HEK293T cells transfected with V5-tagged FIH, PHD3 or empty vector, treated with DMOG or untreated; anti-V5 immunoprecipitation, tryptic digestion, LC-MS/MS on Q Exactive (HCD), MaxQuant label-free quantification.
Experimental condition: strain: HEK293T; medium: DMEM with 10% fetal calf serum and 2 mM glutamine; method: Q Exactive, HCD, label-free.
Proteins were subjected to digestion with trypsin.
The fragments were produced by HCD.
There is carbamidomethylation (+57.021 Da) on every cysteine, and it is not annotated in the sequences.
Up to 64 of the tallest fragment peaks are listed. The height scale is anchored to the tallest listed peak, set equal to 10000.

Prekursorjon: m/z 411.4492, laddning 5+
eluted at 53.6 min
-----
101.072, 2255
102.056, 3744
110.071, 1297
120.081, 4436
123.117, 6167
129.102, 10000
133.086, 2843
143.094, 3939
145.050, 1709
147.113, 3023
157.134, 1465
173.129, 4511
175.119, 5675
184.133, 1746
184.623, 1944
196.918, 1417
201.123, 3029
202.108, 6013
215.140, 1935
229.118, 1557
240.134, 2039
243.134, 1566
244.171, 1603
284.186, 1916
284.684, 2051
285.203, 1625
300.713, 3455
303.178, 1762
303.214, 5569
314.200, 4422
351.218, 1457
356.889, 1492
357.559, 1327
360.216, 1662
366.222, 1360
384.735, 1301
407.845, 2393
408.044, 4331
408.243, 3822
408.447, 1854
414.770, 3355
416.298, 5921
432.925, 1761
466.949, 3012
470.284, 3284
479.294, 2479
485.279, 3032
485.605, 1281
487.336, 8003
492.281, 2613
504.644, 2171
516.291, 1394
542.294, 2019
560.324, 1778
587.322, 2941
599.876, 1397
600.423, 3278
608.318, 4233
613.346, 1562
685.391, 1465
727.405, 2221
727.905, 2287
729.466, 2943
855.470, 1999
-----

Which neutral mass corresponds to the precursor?
2052.210 Da, i.e. (m/z − 1.00728) × 5.

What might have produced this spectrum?
RKQELAEKLEVEIAIKR, 0.99

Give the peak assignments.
[(101.072, "Imm-Q"), (102.056, "Imm-E"), (175.119, "y1"), (201.123, "int EV-28"), (215.140, "int EL-28"), (229.118, "int EV"), (243.134, "int EL"), (244.171, "y4(2+)"), (285.203, "b2"), (300.713, "y5(2+)"), (303.214, "y2"), (357.559, "y9(3+)"), (366.222, "b9(3+)"), (407.845, "precursor-18(5+)"), (408.044, "precursor-17(5+)"), (408.243, "precursor-17(5+) iso1"), (408.447, "precursor-17(5+) iso2"), (414.770, "y7(2+)"), (416.298, "y3"), (466.949, "y12(3+)"), (470.284, "y8-18(2+)"), (479.294, "y8(2+)"), (487.336, "y4"), (492.281, "b8(2+)"), (504.644, "y13(3+)"), (599.876, "y10(2+)"), (600.423, "y5"), (613.346, "b10(2+)"), (727.405, "b12(2+)"), (727.905, "b12(2+) iso1"), (729.466, "y6"), (855.470, "b7")]

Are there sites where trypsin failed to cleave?
Number missed: 4, directly after R1, K2, K8 and K16.